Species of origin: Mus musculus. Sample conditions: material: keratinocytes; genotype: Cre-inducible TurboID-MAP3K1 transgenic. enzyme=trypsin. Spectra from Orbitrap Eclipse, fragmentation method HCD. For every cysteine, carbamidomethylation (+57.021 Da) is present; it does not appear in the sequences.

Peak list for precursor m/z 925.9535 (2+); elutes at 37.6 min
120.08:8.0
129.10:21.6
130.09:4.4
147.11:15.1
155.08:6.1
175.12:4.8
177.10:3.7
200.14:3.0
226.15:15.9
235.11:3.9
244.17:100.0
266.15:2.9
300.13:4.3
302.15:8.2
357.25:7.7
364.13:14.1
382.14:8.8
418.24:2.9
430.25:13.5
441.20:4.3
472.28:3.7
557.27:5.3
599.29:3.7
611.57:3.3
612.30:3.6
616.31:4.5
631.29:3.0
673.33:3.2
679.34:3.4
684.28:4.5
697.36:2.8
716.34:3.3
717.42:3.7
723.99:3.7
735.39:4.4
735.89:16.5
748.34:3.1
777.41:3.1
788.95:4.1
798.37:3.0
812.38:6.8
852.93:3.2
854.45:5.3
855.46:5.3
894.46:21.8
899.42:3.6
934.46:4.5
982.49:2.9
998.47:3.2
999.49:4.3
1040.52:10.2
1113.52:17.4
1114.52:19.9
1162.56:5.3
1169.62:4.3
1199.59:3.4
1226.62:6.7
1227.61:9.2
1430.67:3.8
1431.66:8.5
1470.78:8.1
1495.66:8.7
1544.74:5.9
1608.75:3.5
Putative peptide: FSM(ox)PGFKGEGPEVDIPK
Certainty: 99%
Also possible: none found
Molecular formula: C84H127N19O26S
Theoretical neutral mass: 1849.8920 Da
Intensity explained: 50%
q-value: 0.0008
Neutral mass: 1849.892 Da
Annotated peaks: {"F immonium": 120.08, "y1-H2O": 129.10, "y1-NH3": 130.09, "y1": 147.11, "y2-H2O": 226.15, "b2": 235.11, "y2": 244.17, "internal PGF": 302.15, "y3": 357.25, "b3-H2O": 364.13, "b3": 382.14, "internal PGFK": 430.25, "internal PEVD": 441.20, "y4": 472.28, "internal PGFKGE": 616.31, "y14++": 735.39, "y8": 854.45, "y8 isotope": 855.46, "y10": 1040.52}